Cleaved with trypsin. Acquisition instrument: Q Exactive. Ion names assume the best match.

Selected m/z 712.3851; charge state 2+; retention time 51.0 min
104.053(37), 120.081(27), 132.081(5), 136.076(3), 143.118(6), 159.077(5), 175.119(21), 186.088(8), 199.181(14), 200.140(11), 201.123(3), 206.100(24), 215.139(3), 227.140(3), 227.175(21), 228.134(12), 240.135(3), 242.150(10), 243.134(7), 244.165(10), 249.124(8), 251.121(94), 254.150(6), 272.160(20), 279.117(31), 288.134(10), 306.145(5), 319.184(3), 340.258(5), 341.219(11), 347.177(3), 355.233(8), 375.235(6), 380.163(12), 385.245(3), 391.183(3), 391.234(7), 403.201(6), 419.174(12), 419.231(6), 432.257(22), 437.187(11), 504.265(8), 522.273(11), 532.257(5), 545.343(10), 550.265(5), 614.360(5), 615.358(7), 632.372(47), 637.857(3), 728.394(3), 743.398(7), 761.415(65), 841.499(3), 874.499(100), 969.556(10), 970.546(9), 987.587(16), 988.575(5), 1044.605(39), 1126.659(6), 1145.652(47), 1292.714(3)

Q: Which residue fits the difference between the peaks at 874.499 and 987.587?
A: A difference of 113.088 is observed; it matches leucine or isoleucine (L/I), residue mass 113.084.

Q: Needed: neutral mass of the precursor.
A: First m/z − 1.00728, then × 2: 1422.756 Da.

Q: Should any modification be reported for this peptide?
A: No, there is none to report.

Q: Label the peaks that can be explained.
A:
- y1, 175.119
- y3, 375.235
- y4, 432.257
- y5, 545.343
- y6, 632.372
- y7, 761.415
- y8, 874.499
- y9, 987.587
- y10, 1044.605
- y11, 1145.652
- y12, 1292.714
- b2, 279.117
- b3, 380.163
- b4, 437.187
- b5, 550.265
- y6-H2O, 614.360
- y7-H2O, 743.398
- y12-H2O++, 637.857
- b4-H2O, 419.174
- b5-H2O, 532.257
- a2, 251.121
- a5, 522.273
- internal TG, 159.077
- internal II-CO, 199.181
- internal SI, 201.123
- internal IE-CO, 215.139
- internal II, 227.175
- internal IE, 243.134
- internal FT, 249.124
- internal TGI-H2O, 254.150
- internal TGI, 272.160
- internal FTG-H2O, 288.134
- internal FTG, 306.145
- internal TGII, 385.245
- internal FTGI, 419.231
- immonium M, 104.053
- immonium F, 120.081

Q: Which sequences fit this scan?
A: MFTGIIESIGSIR
Confidence: 0.99
Close rivals: n/a

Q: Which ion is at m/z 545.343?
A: The peak at m/z 545.343 comes from y5, that is, the last 5 residues (IGSIR), charge 1+.

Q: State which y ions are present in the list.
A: y1, y3, y4, y5, y6, y7, y8, y9, y10, y11 and y12.

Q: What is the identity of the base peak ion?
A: What appears at m/z 874.499 is y8, namely the last 8 residues (IESIGSIR), charge 1+.

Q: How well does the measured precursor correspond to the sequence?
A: The computed m/z is 712.3843; the error is therefore +1.1 ppm.